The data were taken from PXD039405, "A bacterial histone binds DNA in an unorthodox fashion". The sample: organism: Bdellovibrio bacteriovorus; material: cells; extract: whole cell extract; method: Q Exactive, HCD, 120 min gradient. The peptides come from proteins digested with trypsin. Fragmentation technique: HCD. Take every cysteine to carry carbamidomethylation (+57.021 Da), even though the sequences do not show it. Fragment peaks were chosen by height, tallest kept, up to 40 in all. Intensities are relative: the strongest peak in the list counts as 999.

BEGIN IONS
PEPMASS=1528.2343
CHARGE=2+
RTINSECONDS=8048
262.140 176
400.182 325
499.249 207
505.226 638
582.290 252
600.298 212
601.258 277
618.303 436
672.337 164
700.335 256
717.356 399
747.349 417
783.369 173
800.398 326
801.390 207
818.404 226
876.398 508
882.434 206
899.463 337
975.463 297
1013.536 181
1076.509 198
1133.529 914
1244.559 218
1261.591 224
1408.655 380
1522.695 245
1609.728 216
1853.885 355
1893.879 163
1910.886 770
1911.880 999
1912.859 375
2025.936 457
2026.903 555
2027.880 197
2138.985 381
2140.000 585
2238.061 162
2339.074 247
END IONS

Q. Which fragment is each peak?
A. [(262.140, "y2"), (400.182, "int(VGEN)"), (505.226, "y4"), (600.298, "y5-H2O"), (601.258, "b6-NH3"), (618.303, "y5"), (700.335, "b7-NH3"), (717.356, "b7"), (747.349, "y6"), (800.398, "b8-H2O"), (801.390, "b8-NH3"), (818.404, "b8"), (876.398, "y7"), (899.463, "b9-H2O"), (975.463, "y8"), (1013.536, "b10-NH3"), (1076.509, "y9"), (1133.529, "y10"), (1244.559, "y11-NH3"), (1261.591, "y11"), (1408.655, "y12"), (1522.695, "y13"), (1609.728, "y14"), (1893.879, "y17-NH3"), (1910.886, "y17"), (1911.880, "y17 iso1"), (2138.985, "y19"), (2140.000, "y19 iso1"), (2238.061, "y20"), (2339.074, "y21")]

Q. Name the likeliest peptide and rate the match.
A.
- FAVGENVTVIDGPFSNFQGTVEEINEDK	0.99

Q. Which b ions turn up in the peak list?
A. b7 and b8.